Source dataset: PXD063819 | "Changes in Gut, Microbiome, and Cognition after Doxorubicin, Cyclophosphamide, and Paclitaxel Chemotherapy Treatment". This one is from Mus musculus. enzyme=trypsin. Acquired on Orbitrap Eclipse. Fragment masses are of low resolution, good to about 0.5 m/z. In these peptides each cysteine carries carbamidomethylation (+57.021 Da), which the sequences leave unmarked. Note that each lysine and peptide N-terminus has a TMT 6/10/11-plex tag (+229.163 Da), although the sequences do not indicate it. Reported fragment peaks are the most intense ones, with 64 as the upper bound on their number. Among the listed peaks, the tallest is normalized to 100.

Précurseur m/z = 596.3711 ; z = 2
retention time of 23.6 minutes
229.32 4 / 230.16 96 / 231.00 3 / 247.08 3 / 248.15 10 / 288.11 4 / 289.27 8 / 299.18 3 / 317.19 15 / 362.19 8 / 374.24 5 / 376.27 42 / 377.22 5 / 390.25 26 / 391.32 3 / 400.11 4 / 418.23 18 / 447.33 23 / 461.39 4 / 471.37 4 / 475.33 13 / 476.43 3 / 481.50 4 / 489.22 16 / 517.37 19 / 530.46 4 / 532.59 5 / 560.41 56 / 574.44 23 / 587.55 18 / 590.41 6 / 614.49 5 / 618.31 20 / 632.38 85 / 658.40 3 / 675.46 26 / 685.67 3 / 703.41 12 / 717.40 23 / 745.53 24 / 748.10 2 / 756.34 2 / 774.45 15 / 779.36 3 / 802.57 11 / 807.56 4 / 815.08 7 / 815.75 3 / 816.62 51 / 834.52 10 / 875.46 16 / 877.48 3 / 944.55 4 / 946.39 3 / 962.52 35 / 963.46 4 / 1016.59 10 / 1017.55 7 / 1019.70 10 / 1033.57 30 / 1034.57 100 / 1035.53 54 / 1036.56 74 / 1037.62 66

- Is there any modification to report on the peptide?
  No, none.

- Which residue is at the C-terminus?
  Lysine (K)

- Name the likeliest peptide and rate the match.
  STVDLAK - very strong

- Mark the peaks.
  y1 376.27; y2 447.33; y3 560.41; y4 675.46; y5 774.45; y6 875.46; b1 317.19; b2 418.23; b3 517.37; b4 632.38; b5 745.53; b6 816.62; y4-17 658.40; b4-18 614.49; a1 289.27; a2 390.25; a3 489.22; parent-18^2 587.55; y1 M+1 377.22

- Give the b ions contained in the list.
  b1, b2, b3, b4, b5 and b6.

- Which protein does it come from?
  Zinc finger protein 330 (Znf330, Q922H9), residues 27 to 33; number of other genes with the same peptide: 1.

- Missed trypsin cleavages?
  Zero missed sites.

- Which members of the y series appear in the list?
  y1, y2, y3, y4, y5 and y6.